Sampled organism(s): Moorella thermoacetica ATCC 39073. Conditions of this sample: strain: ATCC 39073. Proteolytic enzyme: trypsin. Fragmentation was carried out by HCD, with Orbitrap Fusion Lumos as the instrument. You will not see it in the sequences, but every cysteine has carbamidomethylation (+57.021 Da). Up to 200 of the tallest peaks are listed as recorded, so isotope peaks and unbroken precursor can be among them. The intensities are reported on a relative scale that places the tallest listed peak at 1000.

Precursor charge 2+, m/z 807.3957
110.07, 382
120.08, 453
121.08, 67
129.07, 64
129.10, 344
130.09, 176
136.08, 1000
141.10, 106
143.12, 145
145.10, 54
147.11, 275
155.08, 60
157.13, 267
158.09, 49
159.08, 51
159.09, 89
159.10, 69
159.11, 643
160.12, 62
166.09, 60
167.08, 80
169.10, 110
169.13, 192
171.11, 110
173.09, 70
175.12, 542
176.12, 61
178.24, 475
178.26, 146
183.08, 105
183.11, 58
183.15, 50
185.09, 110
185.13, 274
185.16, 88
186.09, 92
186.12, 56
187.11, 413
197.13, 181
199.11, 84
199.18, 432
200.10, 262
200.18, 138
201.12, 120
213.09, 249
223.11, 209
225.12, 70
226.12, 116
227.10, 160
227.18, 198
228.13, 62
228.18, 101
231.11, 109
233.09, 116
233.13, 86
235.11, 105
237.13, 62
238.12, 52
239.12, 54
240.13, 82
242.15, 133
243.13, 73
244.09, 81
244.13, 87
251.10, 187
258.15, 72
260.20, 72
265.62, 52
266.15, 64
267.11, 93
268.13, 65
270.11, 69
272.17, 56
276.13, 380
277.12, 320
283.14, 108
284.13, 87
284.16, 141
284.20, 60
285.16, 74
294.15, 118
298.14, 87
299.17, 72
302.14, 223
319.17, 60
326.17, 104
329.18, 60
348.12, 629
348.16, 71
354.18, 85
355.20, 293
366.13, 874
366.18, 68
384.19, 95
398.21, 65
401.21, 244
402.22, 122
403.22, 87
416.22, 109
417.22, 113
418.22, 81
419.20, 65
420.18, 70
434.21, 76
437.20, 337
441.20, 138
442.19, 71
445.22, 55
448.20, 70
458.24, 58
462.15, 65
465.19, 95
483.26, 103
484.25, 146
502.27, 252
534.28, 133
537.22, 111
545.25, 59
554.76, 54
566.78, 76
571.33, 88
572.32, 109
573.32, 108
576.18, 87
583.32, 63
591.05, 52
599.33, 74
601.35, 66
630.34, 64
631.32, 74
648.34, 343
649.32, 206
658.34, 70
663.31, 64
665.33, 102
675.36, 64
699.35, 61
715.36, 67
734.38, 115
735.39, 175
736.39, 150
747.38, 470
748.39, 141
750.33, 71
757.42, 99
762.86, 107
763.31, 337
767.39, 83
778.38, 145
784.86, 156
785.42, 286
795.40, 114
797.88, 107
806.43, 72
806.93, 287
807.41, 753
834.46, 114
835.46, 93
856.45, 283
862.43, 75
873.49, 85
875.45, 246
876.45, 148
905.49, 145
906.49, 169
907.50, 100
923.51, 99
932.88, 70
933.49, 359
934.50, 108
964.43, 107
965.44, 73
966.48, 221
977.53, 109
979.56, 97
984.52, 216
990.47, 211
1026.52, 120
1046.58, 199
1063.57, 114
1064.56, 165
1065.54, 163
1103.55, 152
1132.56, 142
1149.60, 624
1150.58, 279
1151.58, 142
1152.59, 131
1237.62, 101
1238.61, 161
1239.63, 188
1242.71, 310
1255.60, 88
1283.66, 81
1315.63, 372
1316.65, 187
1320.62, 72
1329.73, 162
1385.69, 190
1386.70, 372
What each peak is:
y1 +F	166.09
y2 +Q	294.15
y6	648.34
y7 +F	795.40
y8 +K	923.51
y10 +PE	1149.60
b2 +YS	251.10
b3 +D	366.13
b4 +V	465.19
b8	966.48
y2-H2O	276.13
y2-NH3	277.12
y3-NH3	348.16
y6-NH3	631.32
y7-NH3	778.38
y8-H2O	905.49
y8-NH3	906.49
y10-NH3	1132.56
b2-H2O	233.09
b3-H2O	348.12
b10-H2O^2	566.78
a2	223.11
a4	437.20
internal-SVA-H2O	240.13
internal-SVA	258.15
internal-PSV-H2O	266.15
internal-SDV-H2O	284.13
internal-PSV	284.16
internal-VAQ	299.17
internal-SDV	302.14
internal-VPE	326.17
internal-PEK	355.20
internal-DVPE	441.20
internal-PSVAQ	483.26
internal-PEKF	502.27
F immonium	120.08
Y immonium	136.08
F immonium 13C	121.08
Interpretation: YSDVPEKFPSVAQF, probability 99%
Formula: C76H108N16O23
Backbone bonds with an ion: 8 of 13
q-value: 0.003
Observed mass: 1612.777 Da
Cleavage: one end was not made by the enzyme
Residues the ladder does not order: Y1-S2, P5-E6, P9-A12